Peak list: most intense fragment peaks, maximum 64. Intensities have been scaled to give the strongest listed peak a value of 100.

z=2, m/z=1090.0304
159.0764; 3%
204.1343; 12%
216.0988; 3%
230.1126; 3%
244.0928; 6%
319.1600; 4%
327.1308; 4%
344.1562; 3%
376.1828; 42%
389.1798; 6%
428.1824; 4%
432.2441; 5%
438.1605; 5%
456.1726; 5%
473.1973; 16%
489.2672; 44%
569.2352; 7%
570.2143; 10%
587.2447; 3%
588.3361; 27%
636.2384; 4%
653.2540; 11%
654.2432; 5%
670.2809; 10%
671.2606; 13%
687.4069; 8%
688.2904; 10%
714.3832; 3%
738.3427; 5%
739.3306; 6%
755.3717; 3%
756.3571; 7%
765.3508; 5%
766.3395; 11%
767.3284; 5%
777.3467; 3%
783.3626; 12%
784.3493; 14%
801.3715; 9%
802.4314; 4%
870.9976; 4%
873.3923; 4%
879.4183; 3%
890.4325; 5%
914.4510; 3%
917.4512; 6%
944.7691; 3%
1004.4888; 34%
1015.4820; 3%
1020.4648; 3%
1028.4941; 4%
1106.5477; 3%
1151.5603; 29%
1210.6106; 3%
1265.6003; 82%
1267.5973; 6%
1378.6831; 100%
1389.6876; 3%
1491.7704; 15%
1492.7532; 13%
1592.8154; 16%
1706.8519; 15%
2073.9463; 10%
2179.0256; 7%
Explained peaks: y2 +GK = 204.1343 | y3 +D(cam) = 376.1828 | y4 +I = 489.2672 | y5 +V = 588.3361 | y6 +V = 687.4069 | y7 +D = 802.4314 | y8 +D = 917.4512 | y9 +S = 1004.4888 | y10 +F = 1151.5603 | y11 +N = 1265.6003 | y12 +I = 1378.6831 | y13 +I = 1491.7704 | y14 +T = 1592.8154 | y15 +N = 1706.8519 | b2 +TG = 159.0764 | b3 +A = 230.1126 | b4 +N = 344.1562 | b5 +E = 473.1973 | b6 +N = 587.2447 | b7 +T = 688.2904 | b8 +I = 801.3715 | b9 +I = 914.4510 | b10 +N = 1028.4941 | b4-NH3 = 327.1308 | b5-NH3 = 456.1726 | b6-H2O = 569.2352 | b6-NH3 = 570.2143 | b7-H2O = 670.2809 | b7-NH3 = 671.2606 | b8-H2O = 783.3626 | b8-NH3 = 784.3493 | int. NT = 216.0988 | int. NE = 244.0928
Call: TGANENTIINFSDDVVID(cam)GK
Conf.: 0.75

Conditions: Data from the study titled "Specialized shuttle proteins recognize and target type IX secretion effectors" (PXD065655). Organism(s): Flavobacterium johnsoniae. Recorded for this sample: strain: CJ1827 (streptomycin-resistant derivative of ATCC 17061); material: cell lysate; medium: Casitone Yeast Extract (CYE); extract: anti-GFP co-immunoprecipitation after DSSO cross-linking. Proteolysis: trypsin. Instrument | Q Exactive Plus. The peak lists were processed by MaxQuant, which moves fragments of known charge to their 1+ m/z.